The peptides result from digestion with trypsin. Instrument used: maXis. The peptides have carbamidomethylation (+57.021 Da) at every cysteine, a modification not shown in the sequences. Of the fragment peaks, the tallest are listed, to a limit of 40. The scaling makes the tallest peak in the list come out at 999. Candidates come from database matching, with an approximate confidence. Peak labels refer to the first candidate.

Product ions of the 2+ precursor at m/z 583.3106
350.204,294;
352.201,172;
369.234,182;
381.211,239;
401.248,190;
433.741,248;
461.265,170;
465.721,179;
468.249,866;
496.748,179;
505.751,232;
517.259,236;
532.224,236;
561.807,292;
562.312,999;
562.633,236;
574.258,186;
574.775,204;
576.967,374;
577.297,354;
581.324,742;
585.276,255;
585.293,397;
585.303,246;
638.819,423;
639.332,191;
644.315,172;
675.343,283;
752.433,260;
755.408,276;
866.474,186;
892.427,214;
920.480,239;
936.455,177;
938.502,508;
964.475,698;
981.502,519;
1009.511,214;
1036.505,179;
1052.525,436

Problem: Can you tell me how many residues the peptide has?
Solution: Number of residues: 10.

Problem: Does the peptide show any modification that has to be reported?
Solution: Yes. Reportable: carbamylation on K5.

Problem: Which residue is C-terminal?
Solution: Residue: lysine (K).

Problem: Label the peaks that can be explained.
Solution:
381.211	y3 +SFK
468.249	y4 +S
581.324	y5 +L
752.433	y6 +K(+43.01)
866.474	y7 +N
433.741	y7 2+
981.502	y8 +D
1052.525	y9 +A
585.303	b5
964.475	y8-NH3

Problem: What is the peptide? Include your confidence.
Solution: IADNK(+43.01)LSSFK
Match probability: 90%
Lower-ranked matches: nothing close

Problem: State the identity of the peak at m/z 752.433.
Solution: The annotation at m/z 752.433 is y6, which stands for the last 6 residues (KLSSFK), charge 1+.

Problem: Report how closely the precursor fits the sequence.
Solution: With a calculated m/z of 583.3142, the error comes to -6.2 ppm.